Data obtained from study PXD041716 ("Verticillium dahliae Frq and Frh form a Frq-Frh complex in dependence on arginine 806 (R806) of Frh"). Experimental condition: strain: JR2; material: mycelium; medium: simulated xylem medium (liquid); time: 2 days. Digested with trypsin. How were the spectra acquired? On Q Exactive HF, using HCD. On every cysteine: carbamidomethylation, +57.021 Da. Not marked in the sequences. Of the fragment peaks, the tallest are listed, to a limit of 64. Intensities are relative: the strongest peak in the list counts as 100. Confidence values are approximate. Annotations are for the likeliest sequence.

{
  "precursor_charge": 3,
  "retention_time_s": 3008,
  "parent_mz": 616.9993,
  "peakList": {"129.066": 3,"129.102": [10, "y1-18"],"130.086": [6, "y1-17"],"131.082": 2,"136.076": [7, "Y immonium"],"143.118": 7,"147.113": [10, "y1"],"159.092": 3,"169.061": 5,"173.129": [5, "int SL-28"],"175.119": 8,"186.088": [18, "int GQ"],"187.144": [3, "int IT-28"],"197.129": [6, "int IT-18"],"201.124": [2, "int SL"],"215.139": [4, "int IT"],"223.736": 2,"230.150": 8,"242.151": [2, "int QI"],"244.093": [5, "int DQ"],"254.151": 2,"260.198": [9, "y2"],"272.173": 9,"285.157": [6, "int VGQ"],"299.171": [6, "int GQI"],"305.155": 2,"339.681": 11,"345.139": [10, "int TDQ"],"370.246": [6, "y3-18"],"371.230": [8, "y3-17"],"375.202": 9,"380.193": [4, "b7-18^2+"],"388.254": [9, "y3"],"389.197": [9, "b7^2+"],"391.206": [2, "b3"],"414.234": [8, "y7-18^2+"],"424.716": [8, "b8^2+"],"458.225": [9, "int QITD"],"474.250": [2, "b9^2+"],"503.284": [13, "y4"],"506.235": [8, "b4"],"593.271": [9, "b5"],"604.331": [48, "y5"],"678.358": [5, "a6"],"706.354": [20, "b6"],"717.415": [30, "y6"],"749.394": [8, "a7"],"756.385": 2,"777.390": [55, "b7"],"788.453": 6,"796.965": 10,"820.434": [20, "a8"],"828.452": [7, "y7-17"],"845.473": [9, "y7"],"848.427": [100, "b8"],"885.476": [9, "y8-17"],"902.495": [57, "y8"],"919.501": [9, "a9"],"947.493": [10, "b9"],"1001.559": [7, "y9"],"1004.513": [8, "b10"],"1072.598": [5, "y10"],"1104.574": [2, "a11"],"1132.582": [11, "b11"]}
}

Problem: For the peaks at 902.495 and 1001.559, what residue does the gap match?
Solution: Between the peaks lies a gap of 99.064, matching valine (V), for which the residue mass is 99.068.

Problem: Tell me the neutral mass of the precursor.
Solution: With 1.00728 as the proton mass, (m/z − 1.00728) × 3 = 1847.976 Da.

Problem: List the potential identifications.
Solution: YRADSLAAVGQITDQLK 99%

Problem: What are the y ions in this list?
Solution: y1, y2, y3, y4, y5, y6, y7, y8, y9 and y10.

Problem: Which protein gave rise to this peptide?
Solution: Uncharacterized protein (BJF96_g3216, A0A2J8F4F9), residues 294 to 310.

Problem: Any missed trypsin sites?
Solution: The count is 1, after R2.